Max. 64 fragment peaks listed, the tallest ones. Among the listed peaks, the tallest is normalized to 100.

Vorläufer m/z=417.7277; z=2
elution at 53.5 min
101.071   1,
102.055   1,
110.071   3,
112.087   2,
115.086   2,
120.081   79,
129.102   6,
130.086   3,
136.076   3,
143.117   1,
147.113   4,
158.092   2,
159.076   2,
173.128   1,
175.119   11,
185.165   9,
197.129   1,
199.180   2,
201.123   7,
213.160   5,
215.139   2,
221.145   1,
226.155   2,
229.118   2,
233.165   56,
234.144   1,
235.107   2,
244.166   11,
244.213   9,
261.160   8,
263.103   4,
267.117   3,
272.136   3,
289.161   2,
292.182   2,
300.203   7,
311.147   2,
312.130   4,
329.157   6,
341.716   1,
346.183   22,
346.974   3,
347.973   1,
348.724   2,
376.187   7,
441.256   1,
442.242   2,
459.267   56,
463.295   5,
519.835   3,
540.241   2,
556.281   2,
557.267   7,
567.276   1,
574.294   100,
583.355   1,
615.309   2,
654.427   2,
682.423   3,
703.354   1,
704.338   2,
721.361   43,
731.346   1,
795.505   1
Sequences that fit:
- LFDIGNR [secure, 99%]
Modifications: none
Chemical formula: C37H59N11O11
Explained intensity: 79%
Order taken from the database: none
Marked peaks:
mz,ion
574.29,y(5)
120.08,imm F
233.17,a(2)
459.27,y(4)
721.36,y(6)
346.18,y(3)
175.12,y(1)
261.16,b(2)
376.19,b(3)
557.27,y(5)-17
201.12,int. DI-28
329.16,y(3)-17
263.10,int. FD
272.14,y(2)-17
442.24,y(4)-17
158.09,y(1)-17
235.11,int. FD-28
556.28,y(5)-18
112.09,imm R-17
229.12,int. DI
289.16,y(2)
704.34,y(6)-17
441.26,y(4)-18
703.35,y(6)-18

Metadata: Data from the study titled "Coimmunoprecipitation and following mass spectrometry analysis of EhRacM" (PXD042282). The biological source of the sample is Entamoeba histolytica HM-1:IMSS. Conditions of this sample: strain: HM-1:IMSS; material: trophozoites; genotype: HA-EhRacM overexpression; treatment: DSP crosslinking; medium: BIS medium; extract: anti-HA co-immunoprecipitation eluate. Proteins were cut into peptides with trypsin. The mass spectrometer was Orbitrap Fusion Lumos.